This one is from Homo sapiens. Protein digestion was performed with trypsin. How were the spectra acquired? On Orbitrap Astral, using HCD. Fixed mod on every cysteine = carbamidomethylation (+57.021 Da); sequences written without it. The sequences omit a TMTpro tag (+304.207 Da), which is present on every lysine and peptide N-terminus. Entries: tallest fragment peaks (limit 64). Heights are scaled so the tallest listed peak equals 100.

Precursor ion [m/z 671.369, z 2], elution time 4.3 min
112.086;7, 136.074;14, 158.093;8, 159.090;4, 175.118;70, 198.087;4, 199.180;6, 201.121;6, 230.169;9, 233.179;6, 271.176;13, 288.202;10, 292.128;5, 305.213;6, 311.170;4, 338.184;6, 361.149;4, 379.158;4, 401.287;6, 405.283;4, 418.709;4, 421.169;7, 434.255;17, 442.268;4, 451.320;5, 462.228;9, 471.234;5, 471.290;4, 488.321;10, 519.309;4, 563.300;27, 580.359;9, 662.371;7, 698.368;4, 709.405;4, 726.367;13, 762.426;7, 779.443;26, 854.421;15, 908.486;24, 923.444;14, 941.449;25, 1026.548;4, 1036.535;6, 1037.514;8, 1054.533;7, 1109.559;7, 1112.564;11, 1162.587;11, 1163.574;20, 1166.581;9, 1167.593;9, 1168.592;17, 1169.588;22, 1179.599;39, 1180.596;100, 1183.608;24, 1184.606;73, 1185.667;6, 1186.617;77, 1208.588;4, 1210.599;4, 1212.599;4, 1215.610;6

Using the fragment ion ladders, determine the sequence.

The precursor ion at m/z 671.369 carries charge 2+, so its neutral mass is 1340.723 Da.

We read the y series from the C-terminus, starting from water plus a proton (19.018):
y1 175.118: +156.100 = R
y2 288.202: +113.084 = L/I
y3 401.287: +113.085 = L/I
y4 488.321: +87.034 = S
y6 779.443: +291.122 = a gap consistent with Q + Y
y7 908.486: +129.043 = E
The whole peptide (MH+) lies 433.24 above the last y ion, matching E with the terminal +304.21

Start at 1.007 (a proton) and follow the b series from the N-terminus:
b1 434.255: +433.248 = E with the terminal +304.21
b2 563.300: +129.045 = E
b3 726.367: +163.067 = Y
b4 854.421: +128.054 = Q
b5 941.449: +87.028 = S
b6 1054.533: +113.084 = L/I
How far from the last b ion to MH+ minus water? 269.19 = a gap consistent with L/I + R

It matches EEYQSLIR, which is 1340.726 Da by calculation. The ladders do not distinguish L from I.

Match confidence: secure
Fragment assignments: Imm-R-NH3 112.086, Imm-Y 136.074, y1-NH3+ 158.093, y1+ 175.118, y2-NH3+ 271.176, y2+ 288.202, whole tag 305.213, internal-YQS-H2O 361.149, internal-YQS 379.158, y3+ 401.287, internal-EYQ 421.169, b1+ 434.255, internal-QSLI 442.268, y4-NH3+ 471.290, y4+ 488.321, b2+ 563.300, p-H2O++ 662.371, a3+ 698.368, b3+ 726.367, y6-NH3+ 762.426, y6+ 779.443, b4+ 854.421, y7+ 908.486, b5-H2O+ 923.444, b5+ 941.449, a6+ 1026.548, b6-H2O+ 1036.535, b6-NH3+ 1037.514, b6+ 1054.533